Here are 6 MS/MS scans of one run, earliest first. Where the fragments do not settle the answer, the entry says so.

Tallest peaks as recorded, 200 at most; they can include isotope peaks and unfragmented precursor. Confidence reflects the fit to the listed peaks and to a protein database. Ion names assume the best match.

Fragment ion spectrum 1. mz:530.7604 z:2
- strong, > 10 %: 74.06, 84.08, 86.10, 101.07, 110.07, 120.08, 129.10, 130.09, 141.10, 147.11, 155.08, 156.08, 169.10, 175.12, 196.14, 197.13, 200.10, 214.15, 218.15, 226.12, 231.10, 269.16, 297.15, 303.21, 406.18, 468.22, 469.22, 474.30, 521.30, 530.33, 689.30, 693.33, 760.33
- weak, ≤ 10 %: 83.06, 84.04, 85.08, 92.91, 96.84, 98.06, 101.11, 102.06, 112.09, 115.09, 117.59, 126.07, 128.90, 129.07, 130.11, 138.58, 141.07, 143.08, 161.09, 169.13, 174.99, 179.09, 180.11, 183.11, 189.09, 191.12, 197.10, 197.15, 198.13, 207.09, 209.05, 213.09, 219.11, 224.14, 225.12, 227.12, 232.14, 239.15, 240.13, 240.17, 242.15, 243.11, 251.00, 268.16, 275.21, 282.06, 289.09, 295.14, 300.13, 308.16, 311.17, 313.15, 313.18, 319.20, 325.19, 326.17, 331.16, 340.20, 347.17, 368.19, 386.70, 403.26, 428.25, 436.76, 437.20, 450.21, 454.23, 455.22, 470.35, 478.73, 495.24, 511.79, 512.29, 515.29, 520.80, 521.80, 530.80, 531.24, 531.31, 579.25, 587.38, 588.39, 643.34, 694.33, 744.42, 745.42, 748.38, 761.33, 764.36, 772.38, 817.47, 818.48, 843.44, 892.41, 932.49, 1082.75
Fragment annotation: 156.08 y_1 +H, 243.11 y_2 +S, 300.13 y_3 +G, 468.22 y_5 +PA, 693.33 y_7 +PQ, 347.17 y_7++, 764.36 y_8 +A, 495.24 y_11++ +PGA, 169.10 b_2 +AP, 226.12 b_3 +G, 297.15 b_4 +A, 368.19 b_5 +A, 450.21 y_5-H2O, 579.25 y_6-NH3, 141.10 a_2, 198.13 a_3, 269.16 a_4, 340.20 a_5, 200.10 internal-GAA, 240.13 internal-AAP, 313.15 internal-PAGS, 84.04 Q-NH3 immonium, 101.07 Q immonium, 110.07 H immonium, 227.12 b_3 M+1, 469.22 y_5 M+1, 694.33 y_7 M+1
Candidates:
1. APGAAPQPAGSH	very strong
Calculated mass: 1059.5098 Da | Protein: Cytochrome ubiquinol oxidase subunit I (NITMOv2_3643, A0A0K2GGF2) | Protein positions: 623-634 | Residues the ladder does not order: P6-Q7, P8-A9

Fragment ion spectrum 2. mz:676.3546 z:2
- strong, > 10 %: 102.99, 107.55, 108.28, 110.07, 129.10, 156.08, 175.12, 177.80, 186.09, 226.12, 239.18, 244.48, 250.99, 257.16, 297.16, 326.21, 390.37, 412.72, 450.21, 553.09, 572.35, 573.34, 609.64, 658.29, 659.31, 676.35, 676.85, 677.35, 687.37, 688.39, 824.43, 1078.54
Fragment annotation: 175.12 y_1 +R, 572.35 y_6, 687.37 y_7 +N[Deamidated], 824.43 y_8 +H, 412.72 y_8++, 1078.54 b_11, 257.16 y_2-NH3, 226.12 b_2-NH3, 297.16 b_3-NH3, 186.09 internal-NA, 110.07 H immonium
Candidates:
1. KNADVHN[Deamidated]GGIAVR	strong
Calculated mass: 1350.7004 Da | Protein: DNA-directed RNA polymerase subunit beta' (rpoC, A0A0K2G9J9) | Protein positions: 949-961 | Residues the ladder does not order: K1-V5, G8-A11

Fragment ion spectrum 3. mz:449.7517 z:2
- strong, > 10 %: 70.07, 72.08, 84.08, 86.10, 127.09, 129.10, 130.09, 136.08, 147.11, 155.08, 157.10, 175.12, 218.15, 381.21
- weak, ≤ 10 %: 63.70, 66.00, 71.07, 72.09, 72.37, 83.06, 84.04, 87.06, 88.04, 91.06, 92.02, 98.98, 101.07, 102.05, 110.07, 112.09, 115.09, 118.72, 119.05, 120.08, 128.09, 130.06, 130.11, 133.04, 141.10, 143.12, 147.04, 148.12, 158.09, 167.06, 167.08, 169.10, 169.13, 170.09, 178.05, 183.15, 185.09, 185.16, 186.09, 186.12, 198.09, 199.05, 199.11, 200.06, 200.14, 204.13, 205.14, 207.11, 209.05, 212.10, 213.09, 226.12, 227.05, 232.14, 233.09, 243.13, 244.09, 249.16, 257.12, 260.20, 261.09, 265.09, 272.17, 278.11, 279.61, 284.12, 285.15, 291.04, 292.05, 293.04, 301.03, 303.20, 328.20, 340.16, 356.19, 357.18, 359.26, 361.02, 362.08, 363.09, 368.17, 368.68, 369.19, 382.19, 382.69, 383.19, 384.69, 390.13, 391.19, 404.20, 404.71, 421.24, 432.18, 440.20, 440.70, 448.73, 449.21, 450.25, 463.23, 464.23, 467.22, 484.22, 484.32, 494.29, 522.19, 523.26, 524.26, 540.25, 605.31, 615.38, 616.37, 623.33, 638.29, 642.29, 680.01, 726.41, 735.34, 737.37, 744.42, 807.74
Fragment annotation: 147.11 y_1 +K, 260.20 y_2 +L, 359.26 y_3 +V, 615.38 y_6 +AAN, 744.42 y_7 +Q[Deamidated], 421.24 y_8++ +P, 155.08 b_2 +GP, 284.12 b_3 +Q[Deamidated], 129.10 y_1-H2O, 130.09 y_1-NH3, 127.09 a_2, 257.12 internal-AAN, 285.15 internal-ANV, 356.19 internal-AANV, 70.07 P immonium, 72.08 V immonium, 84.08 K-NH3 immonium, 86.10 L/I immonium, 87.06 N immonium, 71.07 P immonium M+1, 128.09 a_2 M+1, 130.11 y_1-H2O M+1, 148.12 y_1 M+1
Candidates:
1. GPQ[Deamidated]AANVLK	moderate
2. GPQAAN[Deamidated]VLK	very weak
The peaks do not settle the modification site.

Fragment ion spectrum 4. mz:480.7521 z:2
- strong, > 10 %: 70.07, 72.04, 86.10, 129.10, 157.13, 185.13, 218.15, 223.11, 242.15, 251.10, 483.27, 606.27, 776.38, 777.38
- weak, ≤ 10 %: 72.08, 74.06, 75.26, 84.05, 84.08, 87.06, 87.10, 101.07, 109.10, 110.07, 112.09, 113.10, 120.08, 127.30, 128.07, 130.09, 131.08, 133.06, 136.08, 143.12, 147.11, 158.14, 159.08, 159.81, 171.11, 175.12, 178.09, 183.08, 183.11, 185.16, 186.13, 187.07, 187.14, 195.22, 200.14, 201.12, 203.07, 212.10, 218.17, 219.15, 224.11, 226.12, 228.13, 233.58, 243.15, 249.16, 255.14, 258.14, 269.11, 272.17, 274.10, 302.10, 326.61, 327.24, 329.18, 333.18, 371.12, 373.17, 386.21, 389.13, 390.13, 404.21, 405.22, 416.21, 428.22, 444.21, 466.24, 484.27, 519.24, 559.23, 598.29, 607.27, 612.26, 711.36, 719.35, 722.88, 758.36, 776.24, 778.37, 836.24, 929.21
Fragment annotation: 147.11 y_1 +K, 218.15 y_2 +A, 333.18 y_3 +D, 404.21 y_4 +A, 519.24 y_5 +D, 606.27 y_6 +S, 719.35 y_7 +L, 776.38 y_8 +G, 185.13 b_2 +AL, 242.15 b_3 +G, 129.10 y_1-H2O, 130.09 y_1-NH3, 200.14 y_2-H2O, 201.12 y_2-NH3, 386.21 y_4-H2O, 758.36 y_8-H2O, 157.13 a_2, 143.12 internal-LG-CO, 159.08 internal-DA-CO, 171.11 internal-LG, 187.07 internal-DA, 203.07 internal-SD, 258.14 internal-GLS, 274.10 internal-SDA, 302.10 internal-DAD, 389.13 internal-SDAD, 84.08 K-NH3 immonium, 86.10 L/I immonium, 87.10 L/I immonium M+1, 158.14 a_2 M+1, 186.13 b_2 M+1, 219.15 y_2 M+1, 243.15 b_3 M+1, 390.13 internal-SDAD M+1, 405.22 y_4 M+1, 777.38 y_8 M+1
Candidates:
1. ALGLSDADAK	very strong
Calculated mass: 959.4924 Da | Protein: Putative dihem cytochrome c (NITMOv2_0741, A0A0K2G990) | Protein positions: 300-309 | Residues the ladder does not order: A1-L2

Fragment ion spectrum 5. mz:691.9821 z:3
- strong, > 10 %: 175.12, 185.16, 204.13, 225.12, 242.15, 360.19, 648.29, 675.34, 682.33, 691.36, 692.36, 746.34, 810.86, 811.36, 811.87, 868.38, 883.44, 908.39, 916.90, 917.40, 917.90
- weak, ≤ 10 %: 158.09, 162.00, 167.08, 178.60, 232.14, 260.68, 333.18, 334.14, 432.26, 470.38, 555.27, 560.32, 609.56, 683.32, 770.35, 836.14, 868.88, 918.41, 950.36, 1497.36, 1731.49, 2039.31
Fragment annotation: 175.12 y_1 +R, 555.27 y_4 +HNE, 683.32 y_5 +Q, 770.35 y_6 +S, 883.44 y_7 +L, 746.34 y_13++, 810.86 y_14++ +E, 868.38 y_15++ +D, 916.90 y_16++ +P, 242.15 b_2 +IQ, 158.09 y_1-NH3, 908.39 y_16-NH3++, 225.12 b_2-NH3, 811.36 y_14++ M+1, 811.87 y_14++ M+2, 868.88 y_15++ M+1, 917.40 y_16++ M+1, 917.90 y_16++ M+2, 918.41 y_16++ M+3
Candidates:
1. IQPDEEATGLDLSQHNER, carrying a sodium ion in place of a proton (+21.982 Da) at an undetermined site	strong
Protein: Ammonium transporter (amtB, A0A0K2G9S7) | Protein positions: 421-438

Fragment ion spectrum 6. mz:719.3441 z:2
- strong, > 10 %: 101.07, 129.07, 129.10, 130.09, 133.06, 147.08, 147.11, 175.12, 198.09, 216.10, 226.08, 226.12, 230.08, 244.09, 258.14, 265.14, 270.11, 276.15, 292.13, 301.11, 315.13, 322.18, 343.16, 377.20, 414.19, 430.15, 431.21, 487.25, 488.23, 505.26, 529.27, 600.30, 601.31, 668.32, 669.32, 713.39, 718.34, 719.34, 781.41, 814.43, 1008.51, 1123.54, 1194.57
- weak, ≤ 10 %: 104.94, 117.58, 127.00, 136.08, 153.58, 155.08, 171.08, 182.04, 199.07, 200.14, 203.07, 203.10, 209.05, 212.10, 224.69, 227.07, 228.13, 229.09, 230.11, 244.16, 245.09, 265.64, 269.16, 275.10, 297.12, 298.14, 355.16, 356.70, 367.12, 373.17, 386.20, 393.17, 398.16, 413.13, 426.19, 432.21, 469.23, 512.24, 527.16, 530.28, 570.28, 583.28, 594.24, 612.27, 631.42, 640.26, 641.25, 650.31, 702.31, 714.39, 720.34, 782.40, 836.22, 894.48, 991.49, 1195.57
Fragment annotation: 147.11 y_1 +K, 276.15 y_2 +E, 377.20 y_3 +T, 505.26 y_4 +Q, 668.32 y_5 +Y, 781.41 y_6 +I, 894.48 y_7 +L, 244.09 b_2 +N[Deamidated]Q, 315.13 b_3 +A, 430.15 b_4 +D, 129.10 y_1-H2O, 130.09 y_1-NH3, 258.14 y_2-H2O, 487.25 y_4-H2O, 488.23 y_4-NH3, 650.31 y_5-H2O, 991.49 y_8-NH3, 226.08 b_2-H2O, 227.07 b_2-NH3, 297.12 b_3-H2O, 413.13 b_4-NH3, 527.16 b_5-NH3, 640.26 b_6-NH3, 216.10 a_2, 719.34 parent++, 301.11 internal-ADN, 343.16 internal-DNL, 393.17 internal-YQT, 414.19 internal-ADNL, 101.07 Q immonium, 136.08 Y immonium, 245.09 b_2 M+1, 669.32 y_5 M+1, 782.40 y_6 M+1
Candidates:
1. N[Deamidated]QADNLIYQTEK	moderate
2. NQ[Deamidated]ADNLIYQTEK	very weak
The peaks do not settle the modification site.
Protein: Chaperone protein DnaK (dnaK, A0A0K2GDF1) | Protein positions: 532-543

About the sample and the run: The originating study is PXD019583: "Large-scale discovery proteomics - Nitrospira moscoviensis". The biological source of the sample is Nitrospira moscoviensis. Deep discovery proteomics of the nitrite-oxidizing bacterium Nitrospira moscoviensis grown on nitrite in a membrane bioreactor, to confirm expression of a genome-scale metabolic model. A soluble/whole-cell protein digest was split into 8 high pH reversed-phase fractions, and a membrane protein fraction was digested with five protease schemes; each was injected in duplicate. Recorded for this sample: run type: fraction series; strain: M-1; genome: NZ_CP011801.1; material: cells; medium: NOB mineral salts medium with nitrite; setting: membrane bioreactor, steady state; extract: soluble protein fraction, high pH reversed-phase fractionated; fraction: high pH fraction 2. Protease: trypsin. MS instrument: Q Exactive.